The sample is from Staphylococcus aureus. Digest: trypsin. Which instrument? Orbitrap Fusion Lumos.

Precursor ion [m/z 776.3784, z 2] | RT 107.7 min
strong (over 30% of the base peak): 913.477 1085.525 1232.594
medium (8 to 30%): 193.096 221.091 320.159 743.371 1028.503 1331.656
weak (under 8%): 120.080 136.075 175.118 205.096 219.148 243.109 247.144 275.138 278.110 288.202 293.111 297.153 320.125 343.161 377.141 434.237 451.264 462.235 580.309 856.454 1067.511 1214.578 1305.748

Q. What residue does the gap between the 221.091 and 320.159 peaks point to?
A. The gap amounts to 99.068; the matching residue is valine (V) at residue mass 99.068.

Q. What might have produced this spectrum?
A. GYVFGDGIYEYIR
Reliability: 99%

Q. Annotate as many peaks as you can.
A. 175.118 is y1 | 288.202 is y2 | 451.264 is y3 | 580.309 is y4 | 743.371 is y5 | 856.454 is y6 | 913.477 is y7 | 1028.503 is y8 | 1085.525 is y9 | 1232.594 is y10 | 1331.656 is y11 | 221.091 is b2 | 320.159 is b3 | 434.237 is y3-NH3 | 1067.511 is y9-H2O | 1214.578 is y10-H2O | 193.096 is a2 | 205.096 is FG internal | 219.148 is VF-CO internal | 247.144 is VF internal | 293.111 is YE internal | 320.125 is FGD internal | 343.161 is GDGI internal | 120.080 is immonium F | 136.075 is immonium Y

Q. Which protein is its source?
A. D-alanine aminotransferase (dat, P63511), residues 24 to 36.

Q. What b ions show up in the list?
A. b2 and b3.

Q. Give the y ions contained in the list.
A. y1, y2, y3, y4, y5, y6, y7, y8, y9, y10 and y11.